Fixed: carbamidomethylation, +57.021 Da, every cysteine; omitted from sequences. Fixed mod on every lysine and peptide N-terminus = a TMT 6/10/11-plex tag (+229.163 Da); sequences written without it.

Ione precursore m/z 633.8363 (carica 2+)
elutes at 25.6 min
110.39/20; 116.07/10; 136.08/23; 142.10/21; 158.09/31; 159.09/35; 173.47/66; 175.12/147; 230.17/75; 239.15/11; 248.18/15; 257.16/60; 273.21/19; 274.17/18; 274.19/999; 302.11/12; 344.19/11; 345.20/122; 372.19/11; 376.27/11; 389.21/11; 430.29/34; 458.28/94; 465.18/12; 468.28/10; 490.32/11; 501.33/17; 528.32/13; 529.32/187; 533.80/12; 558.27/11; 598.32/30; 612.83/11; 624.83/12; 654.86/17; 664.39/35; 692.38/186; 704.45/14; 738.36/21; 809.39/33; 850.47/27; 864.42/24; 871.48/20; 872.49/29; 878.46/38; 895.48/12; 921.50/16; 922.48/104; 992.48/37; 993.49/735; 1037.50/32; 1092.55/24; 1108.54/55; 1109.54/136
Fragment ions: 175.12 = y1 +R, 274.19 = y2 +V, 389.21 = y3 +D, 738.36 = y5 +YW, 809.39 = y6 +A, 922.48 = y7 +L, 345.20 = b1 +D, 458.28 = b2 +L, 529.32 = b3 +A, 692.38 = b4 +Y, 878.46 = b5 +W, 993.49 = b6 +D, 1092.55 = b7 +V, 158.09 = y1-NH3, 257.16 = y2-NH3, 372.19 = y3-NH3, 558.27 = y4-NH3, 430.29 = a2, 501.33 = a3, 664.39 = a4, 850.47 = a5, 624.83 = parent-H2O^2, 302.11 = internal WD, 465.18 = internal YWD, 136.08 = imm Y, 159.09 = imm W, 230.17 = intact tag
Peptide call: DLAYWDVR
Conf.: 99%
Modified residues: only the fixed ones; Mass error: -2.1 ppm; Matched intensity: 82%; Bonds covered: 7 of 7; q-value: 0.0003; Organism: Chaetomium thermophilum; Measured neutral mass: 1265.658 Da; Order not shown by the fragments: none

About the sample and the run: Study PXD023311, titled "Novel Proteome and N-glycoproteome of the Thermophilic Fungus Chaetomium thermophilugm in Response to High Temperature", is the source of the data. The sample material stems from Thermochaetoides thermophila. The sample: strain: CGMCC 3.17990; material: mycelium; medium: CCM medium; time: 3 days growth; temperature: 30, 50 and 55 °C mixed in one TMT set; fraction: 18. Protein digestion was performed with trypsin. Precursors were fragmented using HCD; instrument: Q Exactive Plus.